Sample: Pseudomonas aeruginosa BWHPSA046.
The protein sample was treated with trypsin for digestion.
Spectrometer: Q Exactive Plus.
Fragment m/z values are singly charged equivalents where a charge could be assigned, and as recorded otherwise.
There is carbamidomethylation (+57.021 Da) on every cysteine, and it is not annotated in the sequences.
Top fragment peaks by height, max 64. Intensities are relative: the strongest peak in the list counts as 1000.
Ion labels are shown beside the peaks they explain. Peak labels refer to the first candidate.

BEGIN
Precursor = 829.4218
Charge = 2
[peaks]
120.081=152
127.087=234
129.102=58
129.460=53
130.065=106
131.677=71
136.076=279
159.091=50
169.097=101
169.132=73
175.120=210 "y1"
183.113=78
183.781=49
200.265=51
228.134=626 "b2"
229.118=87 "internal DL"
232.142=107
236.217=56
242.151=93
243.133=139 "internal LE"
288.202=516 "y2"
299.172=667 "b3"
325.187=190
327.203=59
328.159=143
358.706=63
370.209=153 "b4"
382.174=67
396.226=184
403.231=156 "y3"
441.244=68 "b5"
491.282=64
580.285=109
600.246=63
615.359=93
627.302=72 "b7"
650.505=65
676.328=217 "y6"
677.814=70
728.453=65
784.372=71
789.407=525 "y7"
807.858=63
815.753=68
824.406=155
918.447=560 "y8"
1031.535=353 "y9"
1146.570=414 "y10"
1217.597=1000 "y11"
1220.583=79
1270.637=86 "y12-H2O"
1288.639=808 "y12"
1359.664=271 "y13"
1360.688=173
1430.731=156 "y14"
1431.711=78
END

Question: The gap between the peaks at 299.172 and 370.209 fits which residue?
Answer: The difference is 71.037, which corresponds to alanine (A), residue mass 71.037.

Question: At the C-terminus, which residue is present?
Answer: R = arginine.

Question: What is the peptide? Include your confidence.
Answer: LNAAAADLELSADDLR [0.99]

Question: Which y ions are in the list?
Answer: y1, y2, y3, y6, y7, y8, y9, y10, y11, y12, y13 and y14.